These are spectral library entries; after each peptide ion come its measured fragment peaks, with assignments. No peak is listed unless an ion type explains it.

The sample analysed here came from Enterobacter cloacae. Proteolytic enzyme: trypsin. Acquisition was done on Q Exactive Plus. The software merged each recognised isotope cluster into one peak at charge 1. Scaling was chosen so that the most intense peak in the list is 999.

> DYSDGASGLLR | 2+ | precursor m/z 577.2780
86.097 934 immonium L/I
136.076 212 immonium Y
175.119 273 y1
251.103 999 a2
279.098 163 b2
545.341 221 y5
673.400 392 y7
788.426 264 y8
875.460 622 y9
Match confidence: very high

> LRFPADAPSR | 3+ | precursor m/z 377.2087
70.066 475 immonium P
86.097 275 immonium L/I
88.040 37 immonium D
112.087 44 immonium R-NH3
120.081 999 immonium F
158.092 53 y1-NH3
175.120 277 y1
180.106 133 y3 2+
253.166 70 b2-NH3
262.152 77 y2
270.193 81 b2
341.195 21 y3-H2O
342.181 26 y3-NH3
359.205 243 y3
417.262 208 b3
430.242 130 y4
545.268 84 y5
557.355 24 a5
585.350 44 b5
700.378 157 b6
Match confidence: very high

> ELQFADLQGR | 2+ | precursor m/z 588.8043
84.045 178 immonium E-H2O
86.097 226 immonium L/I
101.072 547 immonium Q
102.056 38 a1
120.081 142 immonium F
175.120 107 y1
215.139 380 a2
225.124 221 b2-H2O
232.141 156 y2
242.150 122 internal LQ
243.134 72 b2
248.140 48 internal QF-CO
276.134 23 internal QF
334.139 21 internal FAD
343.172 25 y3-NH3
347.171 16 internal QFA
353.182 462 b3-H2O
360.199 134 y3
371.193 94 b3
473.284 413 y4
500.250 67 b4-H2O
571.282 41 b5-H2O
642.326 21 y6-NH3
659.348 711 y6
806.416 999 y7
916.465 420 y8-H2O
917.450 182 y8-NH3
934.475 262 y8
Match confidence: very high

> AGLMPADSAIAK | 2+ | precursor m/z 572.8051
84.082 118 immonium K-NH3
86.097 659 immonium L/I
101.072 39 a2
104.054 132 immonium M
129.066 24 b2
129.103 141 y1-H2O
130.087 28 y1-NH3
147.113 67 y1
169.098 25 internal PA
171.114 20 internal GL
214.157 21 a3
218.150 52 y2
242.150 547 b3
284.122 74 internal PAD
331.235 34 y3
371.160 16 internal PADS
442.195 128 internal PADSA
489.306 42 y5
555.278 85 internal PADSAI
604.332 62 y6
675.369 64 y7
772.422 999 y8
903.464 96 y9
Match confidence: very high

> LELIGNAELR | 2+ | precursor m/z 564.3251
84.045 50 immonium E-H2O
86.097 999 immonium L/I
87.056 29 immonium N
102.055 105 immonium E
173.092 27 internal AE-CO
175.119 101 y1
199.181 120 internal LI-CO
201.087 20 internal AE
215.139 311 a2
227.176 34 internal LI
243.134 556 b2
288.203 102 y2
338.208 21 b3-H2O
356.219 189 b3
417.246 18 y3
488.283 20 y4
585.299 75 y5-NH3
602.326 70 y5
642.320 20 y6-NH3
659.348 712 y6
755.405 21 y7-NH3
772.432 378 y7
885.516 401 y8
1014.555 80 y9
Match confidence: very high